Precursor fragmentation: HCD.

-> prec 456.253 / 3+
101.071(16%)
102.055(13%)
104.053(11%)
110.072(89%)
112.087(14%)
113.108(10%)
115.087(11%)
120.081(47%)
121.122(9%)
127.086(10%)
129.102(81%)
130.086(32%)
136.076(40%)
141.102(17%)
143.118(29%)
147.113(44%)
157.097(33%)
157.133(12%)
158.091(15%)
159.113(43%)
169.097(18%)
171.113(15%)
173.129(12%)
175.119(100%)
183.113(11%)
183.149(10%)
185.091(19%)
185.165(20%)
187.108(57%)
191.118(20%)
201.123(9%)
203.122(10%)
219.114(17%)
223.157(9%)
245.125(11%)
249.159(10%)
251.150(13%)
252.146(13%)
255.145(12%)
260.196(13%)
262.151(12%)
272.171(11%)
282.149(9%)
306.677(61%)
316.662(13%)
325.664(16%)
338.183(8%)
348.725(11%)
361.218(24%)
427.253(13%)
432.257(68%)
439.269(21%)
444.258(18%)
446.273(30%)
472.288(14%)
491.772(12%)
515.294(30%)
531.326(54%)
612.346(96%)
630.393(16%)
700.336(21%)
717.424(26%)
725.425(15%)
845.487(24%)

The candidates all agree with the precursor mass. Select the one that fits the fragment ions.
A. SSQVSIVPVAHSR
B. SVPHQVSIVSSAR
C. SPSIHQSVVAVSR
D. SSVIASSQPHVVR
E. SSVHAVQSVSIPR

C, i.e. SPSIHQSVVAVSR. b and y ions matched in the spectrum: 2 for A, 2 for B, 11 for C, 1 for D and 3 for E.

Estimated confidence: confident
Peak assignments: y1 (175.119), y2 (262.151), y3 (361.218), y4 (432.257), y5 (531.326), y6 (630.393), y7 (717.424), y8 (845.487), y9++ (491.772), b2 (185.091), b6++ (325.664), y1-NH3 (158.091), y2-NH3 (245.125), b6-H2O++ (316.662), a2 (157.097), int(SIH) (338.183), Q immonium (101.071), H immonium (110.072), R-NH3 immonium (112.087)